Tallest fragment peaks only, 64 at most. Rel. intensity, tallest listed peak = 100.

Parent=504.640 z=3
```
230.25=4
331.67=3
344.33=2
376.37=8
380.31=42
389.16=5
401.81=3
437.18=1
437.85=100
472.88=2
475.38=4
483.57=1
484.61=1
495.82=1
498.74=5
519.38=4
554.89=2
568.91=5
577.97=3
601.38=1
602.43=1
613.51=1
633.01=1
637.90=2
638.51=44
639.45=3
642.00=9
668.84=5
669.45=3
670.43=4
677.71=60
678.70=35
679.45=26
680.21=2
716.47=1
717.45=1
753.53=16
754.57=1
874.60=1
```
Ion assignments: 376.37 y1, 475.38 y2, 638.51 y3, 753.53 y4, 380.31 b3++, 874.60 b4, 437.85 b4++, 519.38 b5++, 568.91 b6++, 639.45 y3 iso1, 754.57 y4 iso1
Match: [+229.1629]-GK[+229.1629]DDYVK[+229.1629]
Probability correct: 0.99
PTMs: a TMT 6/10/11-plex tag on the N-terminus, a TMT 6/10/11-plex tag on K2 and a TMT 6/10/11-plex tag on K7
Chemical formula: C60[13C]12H117N12[15N]3O19
Explained intensity: 55%
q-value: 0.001
Taxon: Homo sapiens
Measured neutral mass: 1510.898 Da
Peptide ends: one end was not made by the enzyme
Order not fixed by the main ion series: G1-D3

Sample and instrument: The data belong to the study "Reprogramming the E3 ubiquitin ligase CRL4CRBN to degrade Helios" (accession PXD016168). The sample originates from Homo sapiens. Experimental condition: run type: fraction series; strain: Jurkat; material: cells; health: T-cell acute lymphoblastic leukemia cell line; time: 4 hours; tmt channels: vehicle (DMSO) x3, ALV1 1 µM, ALV2 1 µM; fraction: 20. The digest was prepared with trypsin. The fragmentation method was CID, and the measurements were made on Orbitrap Fusion Lumos. Fragment tolerance: 0.5 m/z.